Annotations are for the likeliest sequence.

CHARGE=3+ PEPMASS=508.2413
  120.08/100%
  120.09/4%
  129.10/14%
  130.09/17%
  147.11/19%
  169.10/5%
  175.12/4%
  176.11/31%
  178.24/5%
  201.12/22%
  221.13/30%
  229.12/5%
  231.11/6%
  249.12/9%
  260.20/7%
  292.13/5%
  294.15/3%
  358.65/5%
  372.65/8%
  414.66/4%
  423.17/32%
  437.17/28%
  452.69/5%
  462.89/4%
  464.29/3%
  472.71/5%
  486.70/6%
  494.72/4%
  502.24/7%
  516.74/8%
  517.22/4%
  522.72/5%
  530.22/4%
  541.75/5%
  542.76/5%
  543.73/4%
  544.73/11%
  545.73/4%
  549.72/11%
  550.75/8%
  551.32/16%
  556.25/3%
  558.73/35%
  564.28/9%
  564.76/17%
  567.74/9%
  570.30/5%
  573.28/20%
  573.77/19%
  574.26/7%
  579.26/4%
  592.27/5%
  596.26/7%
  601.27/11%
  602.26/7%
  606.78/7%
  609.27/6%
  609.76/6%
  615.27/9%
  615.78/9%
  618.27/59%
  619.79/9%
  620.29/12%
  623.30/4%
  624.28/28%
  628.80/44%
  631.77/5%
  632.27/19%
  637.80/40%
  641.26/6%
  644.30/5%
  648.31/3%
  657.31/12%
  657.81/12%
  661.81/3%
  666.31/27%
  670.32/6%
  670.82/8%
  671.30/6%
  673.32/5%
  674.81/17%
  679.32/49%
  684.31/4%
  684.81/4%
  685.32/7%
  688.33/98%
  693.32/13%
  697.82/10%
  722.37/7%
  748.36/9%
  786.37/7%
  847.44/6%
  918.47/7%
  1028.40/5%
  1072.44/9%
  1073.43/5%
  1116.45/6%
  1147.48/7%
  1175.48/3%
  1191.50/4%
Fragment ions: imm(F) 120.08, y1-H2O 129.10, y1-NH3 130.09, y1 147.11, a2 221.13, b2-H2O 231.11, b2 249.12, y2 260.20, SGF internal 292.13, y4 464.29, precursor-H2O^3+ 502.24, y9^2+ 516.74, y5 551.32, y10-H2O^2+ 564.28, y10^2+ 573.28, y11-H2O^2+ 628.80, y11^2+ 637.80, y12-H2O^2+ 679.32, y12^2+ 688.33, b10 1116.45
What it could be:
1. FTEITNEVSGFIK with a calcium ion in place of two protons (+37.947 Da); the site is not settled (0.90)
Protein: Elongation factor 1-alpha (eef-1A.1, P53013)
Residues: 167-179
Measured neutral mass: 1521.702 Da

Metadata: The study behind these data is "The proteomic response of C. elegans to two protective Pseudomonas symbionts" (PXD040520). The sample was sourced from Caenorhabditis elegans. Sample details: material: whole body; genotype: wild type; treatment: Escherichia coli OP50 (control); time: 12 h post L4 (young adult); medium: peptone-free medium plates. The protein sample was treated with trypsin for digestion. Mass spectrometer Orbitrap Fusion Lumos, fragmentation HCD.